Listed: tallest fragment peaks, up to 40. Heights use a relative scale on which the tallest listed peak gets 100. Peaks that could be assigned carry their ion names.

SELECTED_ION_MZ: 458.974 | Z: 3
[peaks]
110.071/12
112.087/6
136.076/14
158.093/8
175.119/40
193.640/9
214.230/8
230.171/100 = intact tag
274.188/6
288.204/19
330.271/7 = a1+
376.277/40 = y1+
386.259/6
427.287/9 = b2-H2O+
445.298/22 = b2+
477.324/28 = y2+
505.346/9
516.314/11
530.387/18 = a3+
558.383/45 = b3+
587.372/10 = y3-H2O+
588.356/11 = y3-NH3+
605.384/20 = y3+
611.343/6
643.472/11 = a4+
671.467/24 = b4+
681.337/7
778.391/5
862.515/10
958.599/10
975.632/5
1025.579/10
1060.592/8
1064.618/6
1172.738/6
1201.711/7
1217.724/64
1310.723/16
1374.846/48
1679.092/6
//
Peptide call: K[+229.1629]SLLVQTK[+229.1629] (confidence 95%)
Molecular formula: C57[13C]8H117N13[15N]2O16
Intensity explained: 49%
From protein: Large ribosomal subunit protein uL3 (RPL3, P39023)
Organism: Homo sapiens

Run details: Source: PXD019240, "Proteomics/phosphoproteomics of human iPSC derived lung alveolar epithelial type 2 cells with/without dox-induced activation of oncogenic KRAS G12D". Source organism: Homo sapiens. The sample: strain: iPSC line with NKX2-1 GFP and SFTPC tdTomato reporters; material: iPSC-derived alveolar epithelial type 2 cells; genotype: doxycycline-inducible KRAS G12D in AAVS1; extract: whole proteome; tmt mix: doxycycline vs vehicle. The protease here was trypsin. Instrument | Q Exactive HF-X. The peak lists were processed by MaxQuant, which moves fragments of known charge to their 1+ m/z.